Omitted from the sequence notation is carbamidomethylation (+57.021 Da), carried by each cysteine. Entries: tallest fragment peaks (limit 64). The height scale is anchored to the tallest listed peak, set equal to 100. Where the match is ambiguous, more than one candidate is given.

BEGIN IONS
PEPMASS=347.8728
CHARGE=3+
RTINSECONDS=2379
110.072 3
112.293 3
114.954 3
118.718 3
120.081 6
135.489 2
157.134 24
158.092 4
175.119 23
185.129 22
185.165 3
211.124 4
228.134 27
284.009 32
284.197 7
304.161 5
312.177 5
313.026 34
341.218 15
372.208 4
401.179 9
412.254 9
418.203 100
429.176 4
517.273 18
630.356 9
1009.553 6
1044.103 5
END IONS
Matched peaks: 175.119: y1+, 304.161: y2+, 418.203: y3+, 517.273: y4+, 630.356: y5+, 185.129: b2+, 284.197: b3+, 412.254: b4+, 158.092: y1-NH3+, 401.179: y3-NH3+, 157.134: a2+, 228.134: VQ internal, 341.218: IVQ internal
Possible sequences:
- AIVQLVNER - 0.99
PTMs: none; Chemical formula: C45H80N14O14; Calculated monoisotopic mass: 1040.5978 Da; Precursor mass error: -1.2 ppm; Bond coverage: 7 of 8; Protein: Platelet-activating factor acetylhydrolase IB subunit alpha1 (PAFAH1B3, Q15102); Position in protein: 119-127; Taxon: Homo sapiens; Precursor neutral mass: 1040.597 Da

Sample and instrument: Sample species: Homo sapiens. Protein digestion was performed with trypsin. Peptides were fragmented with HCD.